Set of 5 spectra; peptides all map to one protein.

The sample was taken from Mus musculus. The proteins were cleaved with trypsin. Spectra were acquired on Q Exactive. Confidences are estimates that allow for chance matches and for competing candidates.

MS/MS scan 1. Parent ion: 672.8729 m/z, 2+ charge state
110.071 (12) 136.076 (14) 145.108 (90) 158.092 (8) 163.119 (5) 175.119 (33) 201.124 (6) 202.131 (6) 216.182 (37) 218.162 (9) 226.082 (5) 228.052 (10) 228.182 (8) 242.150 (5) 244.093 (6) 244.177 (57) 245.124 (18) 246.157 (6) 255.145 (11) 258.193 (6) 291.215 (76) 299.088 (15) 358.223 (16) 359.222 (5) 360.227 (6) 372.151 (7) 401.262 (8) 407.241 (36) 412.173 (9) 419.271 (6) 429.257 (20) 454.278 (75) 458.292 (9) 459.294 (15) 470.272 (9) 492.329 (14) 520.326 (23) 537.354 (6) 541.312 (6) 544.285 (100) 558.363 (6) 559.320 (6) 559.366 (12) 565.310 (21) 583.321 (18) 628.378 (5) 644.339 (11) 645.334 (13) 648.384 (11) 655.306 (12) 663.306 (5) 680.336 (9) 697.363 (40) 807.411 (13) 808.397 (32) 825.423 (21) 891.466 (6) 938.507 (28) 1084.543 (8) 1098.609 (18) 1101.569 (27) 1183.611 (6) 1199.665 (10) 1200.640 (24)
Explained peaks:
136.076	imm. Y
145.108	whole tag
216.182	a1
226.082	int NE-H2O
242.150	int LQ
244.093	int NE
244.177	b1
291.215	y1
372.151	int QNE
407.241	b2
454.278	y2
492.329	a3
520.326	b3
565.310	y3-H2O
583.321	y3
648.384	b4
680.336	y4-NH3
697.363	y4
807.411	y5-H2O
808.397	y5-NH3
825.423	y5
891.466	b6
938.507	y6
1084.543	y7-NH3
1101.569	y7
Call: [+144.1021]-VYLQNEYK[+144.1021] (confidence 99%)

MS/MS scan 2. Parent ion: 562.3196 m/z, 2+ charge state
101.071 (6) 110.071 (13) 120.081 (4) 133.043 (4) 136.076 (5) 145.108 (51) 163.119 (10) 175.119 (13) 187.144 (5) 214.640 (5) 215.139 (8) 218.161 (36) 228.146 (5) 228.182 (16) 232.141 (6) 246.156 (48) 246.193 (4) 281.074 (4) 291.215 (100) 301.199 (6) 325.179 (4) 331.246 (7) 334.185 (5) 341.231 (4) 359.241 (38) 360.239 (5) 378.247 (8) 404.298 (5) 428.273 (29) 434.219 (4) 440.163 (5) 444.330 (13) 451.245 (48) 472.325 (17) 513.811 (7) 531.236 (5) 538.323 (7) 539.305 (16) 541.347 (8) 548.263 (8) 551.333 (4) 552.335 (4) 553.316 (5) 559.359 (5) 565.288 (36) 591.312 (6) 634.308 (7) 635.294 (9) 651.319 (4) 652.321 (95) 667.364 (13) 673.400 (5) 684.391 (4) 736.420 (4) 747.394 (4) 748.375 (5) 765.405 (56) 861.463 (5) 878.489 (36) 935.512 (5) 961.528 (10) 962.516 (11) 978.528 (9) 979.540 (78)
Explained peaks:
133.043	imm. C(cam)
145.108	whole tag
218.161	a1
246.156	b1
291.215	y1
331.246	a2
341.231	b2-H2O
359.241	b2
434.219	y2-NH3
444.330	a3
451.245	y2
472.325	b3
541.347	b4-H2O
548.263	y3-NH3
553.316	prec-H2O^2+
559.359	b4
565.288	y3
634.308	y4-H2O
635.294	y4-NH3
652.321	y4
673.400	b5
747.394	y5-H2O
748.375	y5-NH3
765.405	y5
861.463	y6-NH3
878.489	y6
Call: [+144.1021]-TLLSNC[+57.0215]K[+144.1021] (confidence 99%)

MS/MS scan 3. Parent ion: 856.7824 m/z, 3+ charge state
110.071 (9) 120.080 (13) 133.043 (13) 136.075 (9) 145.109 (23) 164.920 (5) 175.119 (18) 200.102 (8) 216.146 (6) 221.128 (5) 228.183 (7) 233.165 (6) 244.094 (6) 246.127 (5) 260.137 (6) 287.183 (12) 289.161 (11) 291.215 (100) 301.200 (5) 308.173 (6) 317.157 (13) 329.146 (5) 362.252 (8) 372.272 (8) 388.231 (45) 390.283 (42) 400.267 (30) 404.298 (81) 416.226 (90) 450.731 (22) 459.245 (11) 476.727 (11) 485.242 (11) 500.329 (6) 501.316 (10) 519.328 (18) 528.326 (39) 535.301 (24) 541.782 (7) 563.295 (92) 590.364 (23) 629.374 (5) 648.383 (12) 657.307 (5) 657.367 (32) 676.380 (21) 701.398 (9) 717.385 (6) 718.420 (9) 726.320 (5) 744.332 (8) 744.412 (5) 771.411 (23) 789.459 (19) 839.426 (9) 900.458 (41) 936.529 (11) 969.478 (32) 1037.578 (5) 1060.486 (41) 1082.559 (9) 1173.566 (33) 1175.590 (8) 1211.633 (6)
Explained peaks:
120.080	imm. F
133.043	imm. C(cam)
145.109	whole tag
200.102	int AQ
216.146	b1
244.094	int EN
287.183	b2
291.215	y1
329.146	int QAE
372.272	a3
390.283	y2
400.267	b3
500.329	a4
501.316	y3-H2O
519.328	y3
528.326	b4
590.364	y4
629.374	a5
657.367	b5
701.398	y5-NH3
718.420	y5
771.411	b6
789.459	y6
900.458	b7
936.529	y7
1037.578	y8
1060.486	b8
1173.566	b9
1211.633	y10
Call: [+144.1021]-AALQENEC[+57.0215]LLASSTFAQAEVK[+144.1021] (confidence 99%)

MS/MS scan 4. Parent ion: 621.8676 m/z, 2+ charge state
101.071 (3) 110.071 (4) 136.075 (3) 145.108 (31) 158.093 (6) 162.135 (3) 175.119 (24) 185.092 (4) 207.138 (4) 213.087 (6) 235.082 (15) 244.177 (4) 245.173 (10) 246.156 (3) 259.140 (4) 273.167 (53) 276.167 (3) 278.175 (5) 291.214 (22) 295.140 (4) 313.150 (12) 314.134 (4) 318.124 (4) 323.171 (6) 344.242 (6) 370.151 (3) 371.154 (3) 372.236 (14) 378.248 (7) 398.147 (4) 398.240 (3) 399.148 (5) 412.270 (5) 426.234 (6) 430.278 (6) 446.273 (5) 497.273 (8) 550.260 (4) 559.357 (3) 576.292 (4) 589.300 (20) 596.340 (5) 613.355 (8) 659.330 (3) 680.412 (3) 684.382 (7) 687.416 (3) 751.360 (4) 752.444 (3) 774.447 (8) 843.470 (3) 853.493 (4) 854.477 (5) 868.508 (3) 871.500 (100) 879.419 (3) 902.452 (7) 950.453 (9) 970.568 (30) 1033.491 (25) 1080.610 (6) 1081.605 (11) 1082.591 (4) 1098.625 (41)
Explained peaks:
101.071	imm. Q
145.108	whole tag
158.093	y1-NH3
175.119	y1
185.092	int PS
245.173	a1
259.140	y2-NH3
273.167	b1
276.167	y2
295.140	int PSQ-H2O
313.150	int PSQ
344.242	a2
372.236	b2
426.234	int PSQI
446.273	y4
497.273	int PSQIA
559.357	y5
596.340	int PSQIAV
613.355	prec-NH3^2+
684.382	b5
687.416	y6
774.447	y7
853.493	y8-H2O
854.477	y8-NH3
868.508	b7
871.500	y8
970.568	y9
Call: [+144.1021]-QVPSQIAVTR (confidence 99%)

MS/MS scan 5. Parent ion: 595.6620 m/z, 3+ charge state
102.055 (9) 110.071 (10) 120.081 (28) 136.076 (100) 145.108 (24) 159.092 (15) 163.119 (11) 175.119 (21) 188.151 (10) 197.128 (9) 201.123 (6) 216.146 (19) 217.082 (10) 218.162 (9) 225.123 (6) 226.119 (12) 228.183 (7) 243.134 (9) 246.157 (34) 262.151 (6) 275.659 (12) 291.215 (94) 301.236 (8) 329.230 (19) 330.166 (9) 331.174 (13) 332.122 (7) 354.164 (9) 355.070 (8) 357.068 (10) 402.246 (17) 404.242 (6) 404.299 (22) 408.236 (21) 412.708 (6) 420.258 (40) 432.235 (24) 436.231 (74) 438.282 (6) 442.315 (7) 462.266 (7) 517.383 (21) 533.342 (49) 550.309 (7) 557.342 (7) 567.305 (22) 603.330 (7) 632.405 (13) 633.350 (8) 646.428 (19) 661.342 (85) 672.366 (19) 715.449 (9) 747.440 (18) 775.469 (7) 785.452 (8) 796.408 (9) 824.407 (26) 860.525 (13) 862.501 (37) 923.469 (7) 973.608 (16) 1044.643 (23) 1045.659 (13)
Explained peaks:
102.055	imm. E
136.076	imm. Y
145.108	whole tag
188.151	a1
216.146	b1
217.082	int SE
225.123	int EI-H2O
226.119	int PQ
243.134	int EI
291.215	y1
330.166	int SEI
402.246	y2-H2O
408.236	a3
420.258	y2
436.231	b3
533.342	y3
633.350	a5
646.428	y4
661.342	b5
775.469	y5
796.408	a6
824.407	b6
862.501	y6
923.469	b7
Call: [+144.1021]-AGYPQYVSEILEK[+144.1021] (confidence 99%)

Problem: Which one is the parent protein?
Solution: Leucine-rich PPR motif-containing protein, mitochondrial (Lrpprc, Q6PB66).

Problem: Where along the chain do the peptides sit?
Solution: VYLQNEYK (170-177), AGYPQYVSEILEK (314-326), AALQENECLLASSTFAQAEVK (492-512), TLLSNCK (1037-1043), QVPSQIAVTR (1134-1143).

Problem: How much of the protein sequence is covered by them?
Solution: Sequence coverage: 59/1392 residues, 4%.